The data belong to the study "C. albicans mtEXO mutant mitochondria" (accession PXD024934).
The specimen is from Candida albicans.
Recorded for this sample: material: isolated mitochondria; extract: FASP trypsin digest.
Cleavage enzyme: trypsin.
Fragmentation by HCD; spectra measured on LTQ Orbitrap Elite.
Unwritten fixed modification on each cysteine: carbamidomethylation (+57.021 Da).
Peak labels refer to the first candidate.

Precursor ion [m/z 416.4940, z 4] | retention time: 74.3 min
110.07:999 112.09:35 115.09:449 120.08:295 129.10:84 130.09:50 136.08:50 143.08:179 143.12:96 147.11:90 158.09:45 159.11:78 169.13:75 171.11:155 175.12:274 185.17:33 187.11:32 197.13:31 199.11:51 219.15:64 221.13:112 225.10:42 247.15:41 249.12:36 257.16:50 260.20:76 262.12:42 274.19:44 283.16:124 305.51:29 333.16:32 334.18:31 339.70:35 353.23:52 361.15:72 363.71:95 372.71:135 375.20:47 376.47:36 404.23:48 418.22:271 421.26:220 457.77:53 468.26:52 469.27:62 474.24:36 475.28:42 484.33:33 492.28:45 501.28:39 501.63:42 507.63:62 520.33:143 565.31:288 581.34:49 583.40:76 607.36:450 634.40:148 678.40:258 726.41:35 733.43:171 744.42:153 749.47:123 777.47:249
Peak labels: Imm-H at 110.07, y5 at 607.36, a2 at 115.09, Imm-F at 120.08, internal-PVRPD at 565.31, y1 at 175.12, internal-PVRPDL at 678.40, y3 at 421.26, b2 at 143.08, y6 at 744.42, y4 at 520.33, y6^2 at 372.71, y6-H2O^2 at 363.71, internal-SV-CO at 159.11, internal-PV-CO at 169.13, internal-VF-CO at 219.15, y13^3 at 507.63, internal-PVR at 353.23, internal-VRPD at 468.26, y2-NH3 at 257.16, y3-NH3 at 404.23, y1-NH3 at 158.09, y2 at 274.19, internal-HS at 225.10, y12^3 at 475.28, internal-VF at 247.15, y6-H2O at 726.41, Imm-R-NH3 at 112.09, internal-SV at 187.11, internal-SVF at 334.18, internal-PV at 197.13
Suggested sequence: AAPVRPDLVHSVFVR
Confidence: 0.99
Modified residues: none; Molecular formula: C76H123N23O19; Intensity explained: 64%; Cleavages seen: 8 of 14; Taxon: Candida albicans; Order not fixed by the main ion series: V4-V9